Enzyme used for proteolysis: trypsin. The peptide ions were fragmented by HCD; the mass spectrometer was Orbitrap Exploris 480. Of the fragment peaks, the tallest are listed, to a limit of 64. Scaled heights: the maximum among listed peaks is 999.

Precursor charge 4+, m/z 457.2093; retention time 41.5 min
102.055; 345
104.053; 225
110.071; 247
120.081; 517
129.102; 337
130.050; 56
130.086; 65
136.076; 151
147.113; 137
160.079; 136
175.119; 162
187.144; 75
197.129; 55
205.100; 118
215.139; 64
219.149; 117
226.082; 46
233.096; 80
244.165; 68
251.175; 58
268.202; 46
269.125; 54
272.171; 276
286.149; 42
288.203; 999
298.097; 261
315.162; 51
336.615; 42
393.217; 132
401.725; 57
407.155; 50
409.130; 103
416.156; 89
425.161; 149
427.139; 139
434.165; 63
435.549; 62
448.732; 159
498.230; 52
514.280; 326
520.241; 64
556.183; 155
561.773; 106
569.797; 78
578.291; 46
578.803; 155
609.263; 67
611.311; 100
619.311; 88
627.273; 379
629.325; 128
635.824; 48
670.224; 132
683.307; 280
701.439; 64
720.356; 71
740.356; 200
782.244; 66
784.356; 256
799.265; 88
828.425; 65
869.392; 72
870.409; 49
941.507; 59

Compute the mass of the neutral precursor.
Subtract 1.00728 from the m/z and multiply the result by 4: 1824.808 Da.

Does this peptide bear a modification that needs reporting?
Yes, namely carbamidomethylation on C2.

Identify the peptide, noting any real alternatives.
HC[+57.0215]EENEIERPEDLR 99%

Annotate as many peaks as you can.
102.055 [immonium E] | 110.071 [immonium H] | 175.119 [y1] | 288.203 [y2] | 298.097 [b2] | 393.217 [y6++] | 409.130 [b3-H2O] | 427.139 [b3] | 448.732 [y7-H2O++] | 498.230 [int RPED] | 514.280 [y8++] | 556.183 [b4] | 569.797 [y9-H2O++] | 578.803 [y9++] | 611.311 [y5-H2O] | 629.325 [y5] | 635.824 [y10++] | 670.224 [b5] | 782.244 [b6-NH3] | 799.265 [b6]

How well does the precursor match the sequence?
Calculation gives m/z 457.2088, hence an error of +1.1 ppm.

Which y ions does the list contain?
y1, y2, y5, y6, y8, y9 and y10.